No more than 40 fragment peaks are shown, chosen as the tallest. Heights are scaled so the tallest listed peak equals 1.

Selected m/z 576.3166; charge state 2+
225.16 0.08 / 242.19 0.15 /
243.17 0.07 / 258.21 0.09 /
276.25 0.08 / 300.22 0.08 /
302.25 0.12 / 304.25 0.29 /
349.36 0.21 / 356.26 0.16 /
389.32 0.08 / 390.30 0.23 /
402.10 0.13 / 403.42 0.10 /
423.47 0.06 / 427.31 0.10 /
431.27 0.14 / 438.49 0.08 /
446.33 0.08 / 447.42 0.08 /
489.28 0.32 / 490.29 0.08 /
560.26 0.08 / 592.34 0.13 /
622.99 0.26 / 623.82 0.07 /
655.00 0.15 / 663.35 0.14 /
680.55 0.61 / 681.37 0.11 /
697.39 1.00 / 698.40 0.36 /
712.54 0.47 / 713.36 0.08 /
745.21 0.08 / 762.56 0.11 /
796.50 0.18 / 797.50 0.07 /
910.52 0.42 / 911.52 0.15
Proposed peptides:
  LQNVHAVTNR (prob. 99%)
PTMs: none | Elemental formula: C48H82N18O15 | Monoisotopic mass: 1150.6207 Da | Precursor error: -1.8 ppm | Bond coverage: 6 of 9 | Taxon: Bdellovibrio bacteriovorus | Order not shown by the fragments: L1-Q2, T8-R10
Identified fragments: 697.39 = y6, 910.52 = y8, 698.40 = y6 isotope, 489.28 = y4, 390.30 = y3, 349.36 = y6++, 796.50 = y7, 356.26 = b3, 911.52 = y8 isotope, 242.19 = b2, 663.35 = b6, 592.34 = b5, 762.56 = b7, 427.31 = a4, 490.29 = y4 isotope, 225.16 = b2-NH3, 560.26 = y5, 797.50 = y7 isotope

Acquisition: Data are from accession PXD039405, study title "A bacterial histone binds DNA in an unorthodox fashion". The sample: organism: Bdellovibrio bacteriovorus; material: cells; extract: sucrose gradient top fraction (soluble cytosolic proteins); method: LTQ Orbitrap Velos, CID, 120 min stepped gradient. Digest: trypsin. Ion dissociation was performed by CID. Fragment tolerance: 0.5 m/z.